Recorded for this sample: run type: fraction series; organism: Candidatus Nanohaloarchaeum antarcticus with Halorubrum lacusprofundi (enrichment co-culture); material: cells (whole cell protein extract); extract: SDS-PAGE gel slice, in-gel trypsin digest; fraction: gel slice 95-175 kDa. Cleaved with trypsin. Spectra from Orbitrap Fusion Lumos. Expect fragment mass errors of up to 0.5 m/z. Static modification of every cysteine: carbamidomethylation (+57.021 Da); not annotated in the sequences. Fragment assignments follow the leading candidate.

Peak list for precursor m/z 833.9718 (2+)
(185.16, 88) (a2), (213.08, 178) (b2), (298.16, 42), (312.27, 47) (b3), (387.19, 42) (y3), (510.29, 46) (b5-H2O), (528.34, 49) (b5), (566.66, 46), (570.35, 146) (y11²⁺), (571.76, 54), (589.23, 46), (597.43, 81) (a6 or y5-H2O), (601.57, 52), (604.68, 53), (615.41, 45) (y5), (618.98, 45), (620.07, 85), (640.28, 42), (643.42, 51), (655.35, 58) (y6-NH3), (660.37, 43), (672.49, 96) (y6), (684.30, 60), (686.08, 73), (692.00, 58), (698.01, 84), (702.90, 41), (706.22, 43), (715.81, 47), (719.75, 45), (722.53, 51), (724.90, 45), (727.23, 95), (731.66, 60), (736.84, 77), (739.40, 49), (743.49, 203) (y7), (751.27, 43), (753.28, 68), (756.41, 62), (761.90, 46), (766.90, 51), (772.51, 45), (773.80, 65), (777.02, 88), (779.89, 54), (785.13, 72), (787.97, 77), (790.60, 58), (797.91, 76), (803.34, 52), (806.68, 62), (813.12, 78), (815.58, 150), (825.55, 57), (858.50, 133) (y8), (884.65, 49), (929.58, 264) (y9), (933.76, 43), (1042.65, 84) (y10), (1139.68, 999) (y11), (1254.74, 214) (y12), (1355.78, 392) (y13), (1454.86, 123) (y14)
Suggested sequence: VLVTDPIADAGLDVLR, 99%
Modifications: none
Formula: C74H127N19O24
Theoretical neutral mass: 1665.9301 Da
Matched intensity: 55%
Precursor neutral mass: 1665.929 Da
Stretches of unproven order: V1-L2, L12-D13, V14-R16